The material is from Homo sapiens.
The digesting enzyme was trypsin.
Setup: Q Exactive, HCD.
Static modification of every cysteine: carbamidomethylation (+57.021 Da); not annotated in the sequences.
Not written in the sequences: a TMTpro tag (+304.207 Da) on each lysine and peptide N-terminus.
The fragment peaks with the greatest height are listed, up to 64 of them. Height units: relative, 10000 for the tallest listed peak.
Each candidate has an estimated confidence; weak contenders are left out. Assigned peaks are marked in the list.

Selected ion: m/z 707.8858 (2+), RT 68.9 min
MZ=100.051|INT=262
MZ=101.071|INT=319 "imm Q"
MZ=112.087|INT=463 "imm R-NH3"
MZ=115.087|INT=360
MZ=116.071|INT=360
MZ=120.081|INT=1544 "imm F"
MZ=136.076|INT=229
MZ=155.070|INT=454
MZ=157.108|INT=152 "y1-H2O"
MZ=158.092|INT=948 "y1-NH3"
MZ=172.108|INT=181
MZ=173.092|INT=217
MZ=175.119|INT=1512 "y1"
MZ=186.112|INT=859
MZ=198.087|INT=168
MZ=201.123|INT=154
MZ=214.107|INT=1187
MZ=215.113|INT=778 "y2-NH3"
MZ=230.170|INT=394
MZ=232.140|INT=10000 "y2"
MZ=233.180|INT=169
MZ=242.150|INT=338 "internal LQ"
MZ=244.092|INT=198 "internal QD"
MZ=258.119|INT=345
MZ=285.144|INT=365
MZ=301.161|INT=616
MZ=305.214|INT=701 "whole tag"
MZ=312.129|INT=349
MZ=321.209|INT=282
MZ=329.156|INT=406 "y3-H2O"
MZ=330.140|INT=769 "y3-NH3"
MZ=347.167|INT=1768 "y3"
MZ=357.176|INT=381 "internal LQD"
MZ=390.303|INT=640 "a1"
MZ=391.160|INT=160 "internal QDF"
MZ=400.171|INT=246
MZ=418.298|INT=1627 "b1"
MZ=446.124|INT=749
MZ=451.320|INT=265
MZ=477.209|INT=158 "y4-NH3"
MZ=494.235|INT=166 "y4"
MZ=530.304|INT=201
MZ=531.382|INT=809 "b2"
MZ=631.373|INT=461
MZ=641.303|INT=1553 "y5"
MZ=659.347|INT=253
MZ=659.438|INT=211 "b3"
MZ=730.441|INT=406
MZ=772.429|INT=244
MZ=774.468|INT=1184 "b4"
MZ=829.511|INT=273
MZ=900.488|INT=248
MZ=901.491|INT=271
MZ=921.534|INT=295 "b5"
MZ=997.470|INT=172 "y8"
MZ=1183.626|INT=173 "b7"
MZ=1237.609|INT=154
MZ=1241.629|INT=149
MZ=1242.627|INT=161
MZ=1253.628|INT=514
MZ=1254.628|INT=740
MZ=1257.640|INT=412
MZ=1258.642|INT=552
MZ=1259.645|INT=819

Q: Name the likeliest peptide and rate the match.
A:
  LLQDFFN(+0.98)GR | 99%

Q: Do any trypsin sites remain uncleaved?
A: Missed sites: 0.